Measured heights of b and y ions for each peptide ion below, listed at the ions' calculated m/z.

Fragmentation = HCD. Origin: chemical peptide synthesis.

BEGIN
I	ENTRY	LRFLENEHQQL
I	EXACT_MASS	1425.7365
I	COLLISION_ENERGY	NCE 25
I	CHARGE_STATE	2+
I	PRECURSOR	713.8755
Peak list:
260.160 [55] "y2"
388.219 [55] "y3"
520.270 [55] "b8²⁺"
525.278 [111] "y4"
584.299 [500] "b9²⁺"
648.328 [999] "b10²⁺"
657.333 [166] "y10²⁺"
659.388 [55] "b5"
902.473 [111] "b7"
1039.532 [333] "b8"
1167.591 [166] "b9"
END

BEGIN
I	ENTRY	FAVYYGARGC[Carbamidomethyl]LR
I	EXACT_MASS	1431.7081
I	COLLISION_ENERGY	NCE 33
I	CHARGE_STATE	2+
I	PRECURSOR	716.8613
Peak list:
175.119 [529] "y1"
219.113 [999] "b2"
288.203 [70] "y2"
318.181 [589] "b3"
395.211 [40] "y7²⁺"
448.234 [60] "y3"
476.743 [110] "y8²⁺"
481.245 [80] "b4"
505.255 [210] "y4"
558.274 [140] "y9²⁺"
607.809 [140] "y10²⁺"
643.327 [110] "y11²⁺"
661.356 [20] "y5"
789.415 [80] "y7"
928.468 [60] "b8"
952.478 [80] "y8"
1115.542 [120] "y9"
1145.520 [30] "b10"
1258.604 [110] "b11"
END

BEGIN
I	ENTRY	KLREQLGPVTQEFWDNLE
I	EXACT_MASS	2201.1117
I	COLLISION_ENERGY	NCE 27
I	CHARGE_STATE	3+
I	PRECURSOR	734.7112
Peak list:
148.060 [450] "y1"
261.145 [290] "y2"
375.187 [30] "y3"
384.740 [50] "b6²⁺"
398.287 [10] "b3"
413.251 [60] "b7²⁺"
461.777 [50] "b8²⁺"
490.214 [10] "y4"
511.311 [260] "b9²⁺"
561.835 [90] "b10²⁺"
625.864 [140] "b11²⁺"
655.389 [20] "b5"
676.294 [30] "y5"
690.386 [509] "b12²⁺"
763.920 [849] "b13²⁺"
768.473 [60] "b6"
825.494 [60] "b7"
856.960 [300] "b14²⁺"
914.473 [460] "b15²⁺"
971.495 [999] "b16²⁺"
1021.615 [60] "b9"
1028.036 [210] "b17²⁺"
1122.663 [20] "b10"
1379.764 [10] "b12"
END

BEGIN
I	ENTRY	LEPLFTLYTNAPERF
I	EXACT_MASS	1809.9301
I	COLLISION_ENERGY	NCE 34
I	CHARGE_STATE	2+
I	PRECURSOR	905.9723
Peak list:
243.134 [310] "b2"
322.187 [130] "y2"
340.187 [100] "b3"
548.283 [390] "y4"
619.320 [160] "y5"
733.363 [270] "y6"
784.909 [90] "y13²⁺"
834.410 [529] "y7"
997.474 [999] "y8"
1110.558 [609] "y9"
1211.605 [989] "y10"
1358.674 [819] "y11"
1471.758 [160] "y12"
1568.811 [280] "y13"
END

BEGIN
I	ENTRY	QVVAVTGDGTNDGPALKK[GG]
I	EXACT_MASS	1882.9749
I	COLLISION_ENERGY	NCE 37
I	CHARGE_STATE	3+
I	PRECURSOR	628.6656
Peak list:
131.081 [80] "y1²⁺"
228.134 [440] "b2"
261.156 [609] "y1"
327.203 [200] "b3"
335.716 [190] "y5²⁺"
389.251 [999] "y2"
398.240 [270] "b4"
497.308 [120] "b5"
502.335 [340] "y3"
573.372 [180] "y4"
670.425 [719] "y5"
727.446 [739] "y6"
842.473 [330] "y7"
956.516 [140] "y8"
1114.585 [110] "y10"
1286.634 [70] "y12"
END